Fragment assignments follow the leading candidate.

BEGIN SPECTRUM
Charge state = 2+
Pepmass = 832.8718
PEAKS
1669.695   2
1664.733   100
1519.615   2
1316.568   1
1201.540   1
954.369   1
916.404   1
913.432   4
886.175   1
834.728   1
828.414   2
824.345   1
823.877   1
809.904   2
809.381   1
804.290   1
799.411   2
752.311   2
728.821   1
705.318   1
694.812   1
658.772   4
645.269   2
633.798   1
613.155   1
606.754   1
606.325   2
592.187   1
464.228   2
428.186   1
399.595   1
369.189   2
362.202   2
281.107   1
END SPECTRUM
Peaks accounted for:
- 752.31: y6
- 954.37: y8 +SD
- 369.19: b3 +RPD
- 913.43: b9
- 1201.54: b11 +C[Carbamidomethyl]Q
- 1316.57: b12 +D
- 658.77: b12^2
- 823.88: p-18^2
- 824.35: p-17^2
- 1664.73: p
Interpretation: RPDGTIASDC[Carbamidomethyl]QDMAK
Estimated probability: 90%
Mods: carbamidomethylation on C10 | Theoretical neutral mass: 1663.7294 Da | Bonds covered: 5 of 14 | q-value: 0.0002 | Protein: Mucin-2 (Muc5b, E9Q5I3) | Protein positions: 4280-4294 | Protein's organism: Mus musculus

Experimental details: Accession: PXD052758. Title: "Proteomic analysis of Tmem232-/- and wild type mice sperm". Sample origin: Mus musculus. Protease: trypsin. Acquisition instrument: timsTOF Pro. Multiply charged fragments may be listed at their singly charged m/z, since the data were charge-deconvoluted.